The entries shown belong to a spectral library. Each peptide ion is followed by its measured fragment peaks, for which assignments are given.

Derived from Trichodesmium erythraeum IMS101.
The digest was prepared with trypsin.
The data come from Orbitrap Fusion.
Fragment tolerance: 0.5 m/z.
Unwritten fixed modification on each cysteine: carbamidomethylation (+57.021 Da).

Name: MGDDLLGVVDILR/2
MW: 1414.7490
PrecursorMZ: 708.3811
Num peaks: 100
130.06 2
136.06 2
159.10 1
169.01 1
172.94 2
175.15 3 y1
183.04 2
189.10 2
199.15 3
201.07 6
229.02 3
233.14 4
234.06 3
241.08 2
244.11 2
257.10 2
262.07 2
270.01 2
271.11 3 y2-NH3
288.04 4 y2
304.10 2
324.17 1
331.17 2
341.15 2
348.19 2
349.15 6
353.19 2
359.16 2
363.15 4
369.14 2
373.10 2
375.11 2
383.20 2
385.21 2
401.16 9 y3 or b4-H2O
402.22 2
419.10 6 b4
435.22 1
436.16 2
439.24 2
440.05 1
456.09 2
468.12 2
484.27 3
485.26 2
486.24 2
487.15 2
498.24 1
499.23 2
504.19 4 a5
512.21 2
514.19 3 b5-H2O
516.30 3 y4
517.31 2
520.10 2
524.25 2
530.64 2
532.13 2
534.29 25
535.29 13
535.78 1
536.26 100
536.72 6
537.25 41
537.73 4
538.25 2
540.15 2
555.55 2
564.11 1
572.16 1
582.23 2
598.24 2
599.16 2
615.33 6 y5
618.26 2
628.41 1
637.30 1
686.30 1
689.49 2
699.34 1
714.34 5 y6
715.40 2 y6 iso1
757.38 2
771.41 29 y7
772.38 10 y7 iso1
784.35 2
789.37 2
797.26 1
814.35 1
815.43 2
832.33 2
847.32 1
884.53 17 y8
885.52 8 y8 iso1
886.37 2
997.54 2
998.45 2
1112.60 2
1284.61 2
1285.66 2
Estimated probability: 0.99

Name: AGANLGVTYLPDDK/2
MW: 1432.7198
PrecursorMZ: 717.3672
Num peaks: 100
128.82 3
129.16 5
130.28 3
136.10 3 Imm-Y
141.13 3
155.06 4
157.20 6
183.12 3
185.10 4
186.17 7
197.17 3
200.12 12 b3
201.13 2
228.12 5
237.15 4
240.13 4
243.15 7
244.13 5
254.13 2
262.13 25 y2
263.14 2
265.15 5
268.15 5
269.12 8
270.14 3
285.16 5
286.09 3
297.13 3 b4-NH3
308.20 3
311.15 3
314.13 13 b4
315.12 3
325.22 3
326.21 3
328.15 14
329.15 3
339.12 7
342.15 2
346.15 6
353.19 3
354.21 4
356.23 5
357.19 2
365.17 3
375.14 3
377.15 8 y3
378.17 3
382.18 18
383.14 3
385.22 3
393.17 4
396.17 5
399.22 8 a5
403.17 7
410.16 6 b5-NH3
421.20 5
422.18 4
424.26 2
427.25 9 b5
428.26 3 b5 iso1
435.20 3
439.21 5
441.20 3
446.25 3
450.20 3
456.19 11 y4-H2O or a6
467.17 9 b6-NH3
474.21 100 y4
475.19 18 y4 iso1
484.20 3 b6
495.23 3
506.29 5
516.24 4
534.23 5
538.24 5
561.24 2
565.22 2 b7-H2O
566.23 5
569.27 4 y5-H2O
587.25 22 y5
588.26 4 y5 iso1
610.17 2
750.32 8 y6
751.32 4 y6 iso1
758.29 7
822.30 3
851.38 16 y7
852.36 9 y7 iso1
853.28 2
873.37 10
874.32 3
937.30 6
938.26 2
950.40 7 y8
951.48 4 y8 iso1
986.40 3
1007.50 26 y9
1008.45 13 y9 iso1
1120.50 5 y10
1121.46 5 y10 iso1
Estimated probability: 0.99

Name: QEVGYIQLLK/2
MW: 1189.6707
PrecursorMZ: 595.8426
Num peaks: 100
129.03 30 y1-H2O
130.26 29
136.07 86 Imm-Y
147.11 29 y1
159.03 16
173.04 19
175.18 28
177.07 51
195.07 33
199.13 28
201.12 22
205.03 20
213.08 18
215.12 20
230.10 33 a2
240.09 20 b2-H2O
242.10 20
243.03 19
258.05 25 b2
260.18 18 y2
273.16 17
276.14 29
282.07 20
283.10 28
285.03 25
287.07 18
299.04 25
320.20 16
326.14 20
330.21 15
332.15 15
334.13 32
340.11 21 b3-NH3
341.11 15
342.15 15
350.20 16
355.12 62 y3-H2O
356.11 25
357.10 45 b3
358.04 18
374.28 16
380.60 24
385.14 18
397.14 37 b4-NH3
401.15 22
408.55 15
414.07 24 b4
415.17 17
433.13 28
443.25 18
445.21 15
448.73 19
492.88 21
502.34 19
529.20 17
530.26 16
532.14 19
534.23 16
543.28 22
548.30 15
549.22 16
559.21 41 b5-H2O
560.23 17
561.21 22
568.44 22
586.30 16
586.84 26 precursor-H2O++
587.25 29
599.21 31
614.38 47 y5
615.66 15
616.33 24
617.37 39
656.26 18
669.20 21
672.39 32 b6-H2O
696.38 100
713.39 16
714.31 17
741.45 17
742.30 15
759.47 19
760.34 79
778.31 16
800.41 44 b7-H2O
811.35 34
814.32 18
827.31 15
828.28 15
834.49 71 y7
835.51 17 y7 iso1
875.38 20
880.40 33
880.71 17
881.46 21
897.42 23
924.63 19
933.58 18 y8
992.42 17
1028.59 18
Estimated probability: 0.99